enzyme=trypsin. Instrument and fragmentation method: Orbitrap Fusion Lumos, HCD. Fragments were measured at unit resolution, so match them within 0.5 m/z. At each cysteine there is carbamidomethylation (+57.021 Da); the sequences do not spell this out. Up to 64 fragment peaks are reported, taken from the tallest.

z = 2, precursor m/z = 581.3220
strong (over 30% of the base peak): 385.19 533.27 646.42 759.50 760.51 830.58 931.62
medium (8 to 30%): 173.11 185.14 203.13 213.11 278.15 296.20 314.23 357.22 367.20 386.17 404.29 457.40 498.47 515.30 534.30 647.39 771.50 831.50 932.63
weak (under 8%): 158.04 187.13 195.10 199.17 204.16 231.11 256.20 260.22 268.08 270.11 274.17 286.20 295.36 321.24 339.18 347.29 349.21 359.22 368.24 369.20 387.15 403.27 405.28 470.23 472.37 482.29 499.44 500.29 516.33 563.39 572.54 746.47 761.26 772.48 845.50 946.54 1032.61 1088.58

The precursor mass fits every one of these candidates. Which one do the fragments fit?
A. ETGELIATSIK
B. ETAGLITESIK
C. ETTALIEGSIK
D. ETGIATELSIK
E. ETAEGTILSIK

(C)

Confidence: 99%
Marked peaks: y6 = 646.42 | y7 = 759.50 | y5 = 533.27 | y8 = 830.58 | b4-H2O = 385.19 | y9 = 931.62 | y7 isotope = 760.51 | y6 isotope = 647.39 | b3-H2O = 314.23 | y4 = 404.29 | y9 isotope = 932.63 | y8 isotope = 831.50 | y5 isotope = 534.30 | b2-H2O = 213.11 | a2 = 203.13 | y5-H2O = 515.30 | y9-H2O 2+ = 457.40 | b4-H2O isotope = 386.17 | b2 = 231.11 | y4 isotope = 405.28 | y3 = 347.29 | b4 = 403.27 | y2 = 260.22 | y10 = 1032.61 | p-H2O 2+ = 572.54